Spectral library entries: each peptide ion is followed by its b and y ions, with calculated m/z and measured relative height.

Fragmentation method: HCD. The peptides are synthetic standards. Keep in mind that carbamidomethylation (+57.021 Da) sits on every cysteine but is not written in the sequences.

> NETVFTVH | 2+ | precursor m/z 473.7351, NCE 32
m=156.08 i=100 "y(1)+"
m=244.09 i=25 "b(2)+"
m=252.13 i=2 "y(4)++"
m=255.15 i=29 "y(2)+"
m=345.14 i=6 "b(3)+"
m=356.19 i=24 "y(3)+"
m=503.26 i=46 "y(4)+"
m=602.33 i=15 "y(5)+"
m=703.38 i=17 "y(6)+"
m=832.42 i=1 "y(7)+"

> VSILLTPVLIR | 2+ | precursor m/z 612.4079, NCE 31
m=187.11 i=14 "b(2)+"
m=288.20 i=7 "y(2)+"
m=300.19 i=25 "b(3)+"
m=401.29 i=4 "y(3)+"
m=406.27 i=9 "y(7)++"
m=413.28 i=10 "b(4)+"
m=597.41 i=5 "y(5)+"
m=698.46 i=2 "y(6)+"
m=811.54 i=100 "y(7)+"
m=924.62 i=46 "y(8)+"
m=1037.71 i=13 "y(9)+"
m=1124.74 i=9 "y(10)+"

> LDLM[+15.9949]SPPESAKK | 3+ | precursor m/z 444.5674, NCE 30
m=147.11 i=14 "y(1)+"
m=217.14 i=6 "y(4)++"
m=229.12 i=41 "b(2)+"
m=275.21 i=12 "y(2)+"
m=330.19 i=8 "y(6)++"
m=342.20 i=13 "b(3)+"
m=346.24 i=7 "y(3)+"
m=378.72 i=43 "y(7)++"
m=422.23 i=10 "y(8)++"
m=433.28 i=42 "y(4)+"
m=489.24 i=13 "b(4)+"
m=495.75 i=20 "y(9)++"
m=552.29 i=11 "y(10)++"
m=562.32 i=27 "y(5)+"
m=576.27 i=21 "b(5)+"
m=609.81 i=16 "y(11)++"
m=659.37 i=100 "y(6)+"
m=673.32 i=8 "b(6)+"
m=756.43 i=81 "y(7)+"
m=843.46 i=62 "y(8)+"
m=990.49 i=9 "y(9)+"

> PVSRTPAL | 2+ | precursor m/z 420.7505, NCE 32
m=132.10 i=11 "y(1)+"
m=197.13 i=9 "b(2)+"
m=203.14 i=2 "y(2)+"
m=271.16 i=8 "b(5)++"
m=300.19 i=9 "y(3)+"
m=319.68 i=5 "b(6)++"
m=355.20 i=7 "b(7)++"
m=401.24 i=2 "y(4)+"
m=440.26 i=3 "b(4)+"
m=541.31 i=9 "b(5)+"
m=557.34 i=2 "y(5)+"
m=644.37 i=100 "y(6)+"
m=709.40 i=14 "b(7)+"
m=743.44 i=70 "y(7)+"

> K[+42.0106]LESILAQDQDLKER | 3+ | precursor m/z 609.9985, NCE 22
m=284.20 i=17 "b(2)+"
m=394.72 i=3 "y(6)++"
m=413.24 i=7 "b(3)+"
m=516.26 i=2 "y(8)++"
m=551.78 i=6 "y(9)++"
m=608.32 i=16 "y(10)++"
m=613.36 i=2 "b(5)+"
m=664.86 i=7 "y(11)++"
m=708.38 i=25 "y(12)++"
m=726.44 i=2 "b(6)+"
m=772.90 i=100 "y(13)++"
m=829.44 i=16 "y(14)++"
m=903.45 i=2 "y(7)+"
m=1031.51 i=1 "y(8)+"
m=1102.55 i=2 "y(9)+"

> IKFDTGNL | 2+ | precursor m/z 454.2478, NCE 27
m=132.10 i=100 "y(1)+"
m=242.19 i=48 "b(2)+"
m=246.14 i=24 "y(2)+"
m=303.17 i=9 "y(3)+"
m=331.68 i=2 "b(6)++"
m=388.70 i=13 "b(7)++"
m=389.25 i=17 "b(3)+"
m=404.21 i=11 "y(4)+"
m=504.28 i=26 "b(4)+"
m=605.33 i=13 "b(5)+"
m=662.35 i=35 "b(6)+"
m=666.31 i=11 "y(6)+"
m=776.39 i=80 "b(7)+"
m=794.40 i=57 "y(7)+"

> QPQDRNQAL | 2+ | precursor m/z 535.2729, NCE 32
m=132.10 i=55 "y(1)+"
m=203.14 i=40 "y(2)+"
m=226.12 i=5 "b(2)+"
m=331.20 i=2 "y(3)+"
m=354.18 i=4 "b(3)+"
m=370.18 i=49 "b(6)++"
m=434.21 i=4 "b(7)++"
m=469.73 i=77 "b(8)++"
m=471.24 i=18 "y(8)++"
m=601.34 i=36 "y(5)+"
m=716.37 i=37 "y(6)+"
m=739.35 i=17 "b(6)+"
m=844.43 i=100 "y(7)+"
m=941.48 i=15 "y(8)+"

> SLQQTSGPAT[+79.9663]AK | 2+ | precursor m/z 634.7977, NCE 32
m=147.11 i=24 "y(1)+"
m=201.12 i=78 "b(2)+"
m=218.15 i=30 "y(2)+"
m=329.18 i=55 "b(3)+"
m=399.16 i=7 "y(3)+"
m=457.24 i=20 "b(4)+"
m=534.74 i=7 "y(10)++"
m=558.29 i=12 "b(5)+"
m=567.25 i=35 "y(5)+"
m=624.28 i=72 "y(6)+"
m=711.31 i=73 "y(7)+"
m=812.35 i=100 "y(8)+"
m=940.41 i=6 "y(9)+"
m=1051.45 i=23 "b(10)+"

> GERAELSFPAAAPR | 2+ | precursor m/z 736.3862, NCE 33
m=175.12 i=34 "y(1)+"
m=187.07 i=19 "b(2)+"
m=272.17 i=41 "y(2)+"
m=343.17 i=41 "b(3)+"
m=343.21 i=12 "y(3)+"
m=372.19 i=2 "b(7)++"
m=445.72 i=5 "b(8)++"
m=485.28 i=4 "y(5)+"
m=494.25 i=15 "b(9)++"
m=529.77 i=14 "b(10)++"
m=543.25 i=38 "b(5)+"
m=565.30 i=12 "y(11)++"
m=582.34 i=76 "y(6)+"
m=643.35 i=100 "y(12)++"
m=656.34 i=9 "b(6)+"
m=707.88 i=5 "y(13)++"
m=729.40 i=41 "y(7)+"
m=743.37 i=16 "b(7)+"
m=816.44 i=75 "y(8)+"
m=890.44 i=59 "b(8)+"
m=929.52 i=72 "y(9)+"
m=1058.56 i=45 "y(10)+"
m=1129.60 i=86 "y(11)+"
m=1200.60 i=56 "b(12)+"
m=1297.65 i=7 "b(13)+"

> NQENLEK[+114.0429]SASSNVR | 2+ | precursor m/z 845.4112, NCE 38
m=175.12 i=20 "y(1)+"
m=243.11 i=41 "b(2)+"
m=274.19 i=7 "y(2)+"
m=372.15 i=25 "b(3)+"
m=388.23 i=7 "y(3)+"
m=475.26 i=16 "y(4)+"
m=486.19 i=10 "b(4)+"
m=562.29 i=31 "y(5)+"
m=599.28 i=9 "b(5)+"
m=602.82 i=2 "y(10)++"
m=633.33 i=42 "y(6)+"
m=720.36 i=100 "y(7)+"
m=788.39 i=3 "y(13)++"
m=962.50 i=65 "y(8)+"
m=1091.54 i=59 "y(9)+"
m=1204.63 i=32 "y(10)+"
m=1318.67 i=35 "y(11)+"
m=1447.71 i=23 "y(12)+"

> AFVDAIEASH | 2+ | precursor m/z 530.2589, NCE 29
m=156.08 i=18 "y(1)+"
m=219.11 i=100 "b(2)+"
m=243.11 i=20 "y(2)+"
m=314.15 i=16 "y(3)+"
m=318.18 i=9 "b(3)+"
m=421.21 i=5 "y(8)++"
m=433.21 i=5 "b(4)+"
m=443.19 i=21 "y(4)+"
m=494.74 i=2 "y(9)++"
m=504.25 i=4 "b(5)+"
m=556.27 i=16 "y(5)+"
m=627.31 i=18 "y(6)+"
m=742.34 i=45 "y(7)+"
m=841.41 i=33 "y(8)+"

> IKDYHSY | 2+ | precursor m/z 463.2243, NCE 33
m=182.08 i=82 "y(1)+"
m=242.19 i=9 "b(2)+"
m=269.11 i=41 "y(2)+"
m=329.17 i=11 "b(5)++"
m=357.21 i=6 "b(3)+"
m=372.69 i=7 "b(6)++"
m=406.17 i=76 "y(3)+"
m=406.68 i=48 "y(6)++"
m=569.24 i=36 "y(4)+"
m=657.34 i=17 "b(5)+"
m=684.26 i=100 "y(5)+"
m=744.37 i=6 "b(6)+"
m=812.36 i=95 "y(6)+"